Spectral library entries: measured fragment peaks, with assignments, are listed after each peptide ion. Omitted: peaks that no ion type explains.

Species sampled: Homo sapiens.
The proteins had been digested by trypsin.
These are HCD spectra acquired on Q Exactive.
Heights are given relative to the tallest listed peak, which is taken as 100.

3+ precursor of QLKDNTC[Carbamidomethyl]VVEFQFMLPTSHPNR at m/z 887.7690
101.071;4 = a1
120.081;20 = immonium F
175.119;3 = y1
214.155;5 = a2
229.118;4 = VE internal
276.134;12 = FQ internal
386.214;19 = y3
404.706;17 = y7(2+)
423.200;5 = FQF internal
461.250;4 = y8(2+)
480.234;4 = b8(2+)
521.256;3 = b9-NH3(2+)
523.274;6 = y4
585.286;3 = b10-H2O(2+)
585.780;4 = b10-NH3(2+)
594.289;6 = b10(2+)
610.305;6 = y5
711.353;6 = y6
722.845;3 = b12-H2O(2+)
723.348;3 = b12-H2O(2+)+i
790.398;3 = y7-H2O
791.382;6 = y7-NH3
796.875;4 = b13-NH3(2+)
805.387;3 = b13(2+)
808.406;100 = y7
921.489;25 = y8
941.453;3 = b8-H2O
942.437;6 = b8-NH3
959.463;5 = b8
1040.519;3 = b9-H2O
1041.508;5 = b9-NH3
1052.530;27 = y9
1058.530;4 = b9
1170.547;7 = b10-NH3
1187.574;5 = b10
1199.599;22 = y10
1317.617;3 = b11-NH3
1327.658;8 = y11
1334.646;3 = b11
1445.673;3 = b12-NH3
1474.722;5 = y12
1603.765;4 = y13
Confidence: 0.99

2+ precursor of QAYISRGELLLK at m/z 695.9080
101.071;13 = a1
129.102;65 = y1-H2O
130.086;56 = y1-NH3
136.076;24 = immonium Y
147.113;92 = y1
172.108;30 = a2
182.093;13 = b2-H2O
200.103;28 = b2
242.186;12 = y2-H2O
260.197;68 = y2
363.166;19 = b3
373.281;11 = y3
444.223;9 = b8-H2O(2+)
486.365;12 = y4
500.766;20 = b9-H2O(2+)
509.769;8 = b9(2+)
557.310;12 = b10-H2O(2+)
686.900;37 = precursor-H2O(2+)
687.396;44 = precursor-NH3(2+)
888.423;32 = b8-NH3
905.443;40 = b8
915.561;26 = y8
1000.513;11 = b9-H2O
1001.506;36 = b9-NH3
1018.529;70 = b9
1028.641;26 = y9
1103.620;56 = a10
1113.607;18 = b10-H2O
1114.592;46 = b10-NH3
1131.614;100 = b10
1191.713;47 = y10
1216.705;36 = a11
1227.677;18 = b11-NH3
1244.700;56 = b11
1262.735;21 = y11
Confidence: 0.99

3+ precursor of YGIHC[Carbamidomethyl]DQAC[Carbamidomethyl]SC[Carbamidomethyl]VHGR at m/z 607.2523
101.071;9 = immonium Q
110.071;100 = immonium H
133.043;57 = immonium C(cam)
136.076;65 = immonium Y
175.118;19 = y1
221.092;9 = b2
232.140;45 = y2
369.199;45 = y3
443.237;10 = a4
468.266;34 = y4
471.235;9 = b4
628.296;35 = y5
715.327;72 = y6
746.294;13 = b6
858.341;8 = y7-NH3
874.344;18 = b7
875.359;46 = y7
945.387;21 = b8
946.389;23 = y8
Confidence: 0.99

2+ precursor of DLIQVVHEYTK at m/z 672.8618
101.071;8 = immonium Q
110.072;13 = immonium H
129.102;17 = y1-H2O
130.086;10 = y1-NH3
136.076;6 = immonium Y
147.113;16 = y1
200.139;6 = QV-CO internal
201.123;100 = a2
228.134;7 = QV internal
229.118;85 = b2
230.150;4 = y2-H2O
237.135;6 = VH internal
242.150;27 = IQ internal
248.160;13 = y2
267.109;10 = HE internal
336.202;5 = VVH internal
341.218;6 = IQV internal
342.202;23 = b3
366.177;11 = VHE internal
411.224;17 = y3
412.163;4 = HEY-H2O internal
430.171;7 = HEY internal
465.246;12 = VVHE internal
470.260;9 = b4
493.258;11 = y8-H2O(2+)
493.752;17 = y8-NH3(2+)
502.262;5 = y8(2+)
522.256;6 = y4-H2O
529.238;6 = VHEY internal
540.266;22 = y4
558.807;11 = y9(2+)
569.331;7 = b5
659.313;7 = y5-H2O
677.325;48 = y5
776.394;50 = y6
875.462;54 = y7
934.500;6 = b8
985.512;14 = y8-H2O
986.495;37 = y8-NH3
1003.519;42 = y8
1097.565;4 = b9
1116.605;18 = y9
Confidence: 0.99

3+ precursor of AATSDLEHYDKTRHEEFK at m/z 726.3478
110.072;30 = immonium H
115.087;100 = a2
120.081;11 = immonium F
129.102;60 = y1-H2O
130.086;30 = y1-NH3
143.081;85 = b2
147.113;37 = y1
226.119;14 = b3-H2O
244.130;20 = b3
286.104;18 = TSD-H2O internal
294.181;63 = y2
304.115;22 = TSD internal
405.215;13 = y3-H2O
428.178;14 = b5-H2O
537.788;15 = y8(2+)
676.830;16 = y10(2+)
689.328;13 = y5
720.347;11 = precursor-H2O(3+)
745.365;52 = y11(2+)
809.885;34 = y12(2+)
866.427;46 = y13(2+)
923.939;39 = y14(2+)
946.474;15 = y7
958.949;12 = y15-NH3(2+)
967.455;70 = y15(2+)
1008.971;14 = y16-H2O(2+)
1017.980;89 = y16(2+)
1053.489;12 = y17(2+)
1074.568;34 = y8
1189.600;26 = y9
1352.655;23 = y10
Confidence: 0.99

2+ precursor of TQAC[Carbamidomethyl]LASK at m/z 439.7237
101.071;14 = immonium Q
129.102;57 = y1-H2O
130.086;18 = y1-NH3
133.042;12 = immonium C(cam)
147.112;27 = y1
212.103;12 = b2-H2O
216.133;5 = y2-H2O
230.112;42 = b2
234.144;30 = y2
287.170;6 = y3-H2O
305.179;35 = y3
345.158;21 = AC[Carbamidomethyl]L internal
380.192;6 = y7-H2O(2+)
418.265;17 = y4
578.294;17 = y5
649.332;100 = y6
760.369;24 = y7-NH3
777.387;5 = y7
Confidence: 0.99